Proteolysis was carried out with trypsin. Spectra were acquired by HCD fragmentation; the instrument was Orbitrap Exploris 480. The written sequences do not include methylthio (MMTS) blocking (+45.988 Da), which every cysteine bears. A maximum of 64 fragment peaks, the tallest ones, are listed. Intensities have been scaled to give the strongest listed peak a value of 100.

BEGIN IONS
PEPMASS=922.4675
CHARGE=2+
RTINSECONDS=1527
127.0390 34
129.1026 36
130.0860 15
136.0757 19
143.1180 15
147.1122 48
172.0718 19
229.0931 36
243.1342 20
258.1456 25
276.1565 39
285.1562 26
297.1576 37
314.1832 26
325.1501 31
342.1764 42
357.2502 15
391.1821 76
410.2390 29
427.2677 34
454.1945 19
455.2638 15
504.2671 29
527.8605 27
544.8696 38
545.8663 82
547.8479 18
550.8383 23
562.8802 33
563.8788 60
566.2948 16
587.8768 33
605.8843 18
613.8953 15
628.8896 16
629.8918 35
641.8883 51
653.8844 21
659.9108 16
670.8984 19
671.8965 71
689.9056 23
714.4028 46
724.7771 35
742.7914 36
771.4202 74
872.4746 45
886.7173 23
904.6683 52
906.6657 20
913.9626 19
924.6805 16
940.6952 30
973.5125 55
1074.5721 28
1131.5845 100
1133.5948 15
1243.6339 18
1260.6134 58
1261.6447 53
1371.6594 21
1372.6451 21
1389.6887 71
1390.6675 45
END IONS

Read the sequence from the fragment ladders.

A precursor at m/z 922.4675 with charge 2+ means a neutral mass of 1842.920 Da.

Here is the y series, read from the C-terminus and starting from water plus a proton (19.018):
y1 147.1122: +128.0944 = K
y2 276.1565: +129.0443 = E
y3 391.1821: +115.0256 = D
y4 504.2671: +113.0850 = L/I
y6 714.4028: +210.1357 = a mass that would fit L/I + P
y7 771.4202: +57.0174 = G
y8 872.4746: +101.0544 = T
y9 973.5125: +101.0379 = T
y10 1074.5721: +101.0596 = T
y11 1131.5845: +57.0124 = G
y12 1260.6134: +129.0289 = E
From the last y ion to the intact peptide (MH+): 583.31 = a gap of unknown composition

b series, reading in from the N-terminus, initial value a proton (1.007):
b? 285.1562: +284.1489 = a mass that would fit Q + R
b? 342.1764: +57.0202 = G
b? 455.2638: +113.0874 = L/I

Across the two ladders, b 455.2638 to the complement of y 1260.6134: 129.06 = E

What the steps support is <gap 284.1489>GLEEGTTTG<gap 210.1357>LDEK; they leave the rest open. Any L could be I.

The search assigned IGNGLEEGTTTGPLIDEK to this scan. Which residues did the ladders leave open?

284.1489 Da is IGN, whose residues add up to 284.148.
210.1357 Da is PL, whose residues add up to 210.137.
Total: 1842.921 Da calculated, 1842.920 Da from the precursor.

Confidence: near certain, 99%
Peaks accounted for:
m/z 129.1026: y1-H2O
m/z 130.0860: y1-NH3
m/z 143.1180: a2
m/z 147.1122: y1
m/z 172.0718: int(GN)
m/z 229.0931: int(GNG)
m/z 243.1342: int(LE)
m/z 258.1456: y2-H2O
m/z 276.1565: y2
m/z 285.1562: b3
m/z 314.1832: a4
m/z 325.1501: b4-NH3
m/z 342.1764: b4
m/z 391.1821: y3
m/z 427.2677: a5
m/z 455.2638: b5
m/z 504.2671: y4
m/z 566.2948: y11(2+)
m/z 714.4028: y6
m/z 771.4202: y7
m/z 872.4746: y8
m/z 913.9626: precursor-NH3(2+)
m/z 973.5125: y9
m/z 1074.5721: y10
m/z 1131.5845: y11
m/z 1260.6134: y12
m/z 1371.6594: y13-H2O
m/z 1372.6451: y13-NH3
m/z 1389.6887: y13